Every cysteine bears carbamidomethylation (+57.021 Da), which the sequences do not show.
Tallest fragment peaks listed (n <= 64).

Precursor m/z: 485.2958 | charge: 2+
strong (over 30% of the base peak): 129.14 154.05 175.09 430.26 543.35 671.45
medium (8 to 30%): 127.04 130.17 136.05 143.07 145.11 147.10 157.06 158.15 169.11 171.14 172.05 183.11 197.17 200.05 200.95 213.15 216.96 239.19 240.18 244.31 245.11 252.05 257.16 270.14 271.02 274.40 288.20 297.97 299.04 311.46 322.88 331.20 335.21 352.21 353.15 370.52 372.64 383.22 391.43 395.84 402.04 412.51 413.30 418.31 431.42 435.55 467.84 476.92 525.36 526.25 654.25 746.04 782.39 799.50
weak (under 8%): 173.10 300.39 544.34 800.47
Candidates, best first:
  VAQKLPASR, 0.99
Chemical formula: C42H76N14O12; Monoisotopic mass: 968.5767 Da; Precursor error: +0.3 ppm; Intensity explained: 35%; Cleavages seen: 5 of 8; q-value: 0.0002; Source protein: Ras association (RalGDS/AF-6) and pleckstrin homology domains 1 (Raph1, A0A8I6A272); Measured neutral mass: 968.577 Da; Residues the ladder does not order: V1-A2, P6-S8
Fragment matches: 143.07 a2, 171.14 b2, 175.09 y1, 245.11 y2-NH3, 299.04 b3, 430.26 y4, 431.42 y4 isotope, 525.36 y5-H2O, 543.35 y5, 544.34 y5 isotope, 671.45 y6, 799.50 y7

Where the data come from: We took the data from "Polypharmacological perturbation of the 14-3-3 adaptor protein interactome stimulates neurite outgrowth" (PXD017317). This sample is of Rattus norvegicus origin. Sample details: material: cortical neuron lysate; time: 7 days in vitro; extract: GST-14-3-3 epsilon pull-down. The peptides result from digestion with trypsin. Acquisition was done on Orbitrap Fusion. Fragments were measured at unit resolution, so match them within 0.5 m/z.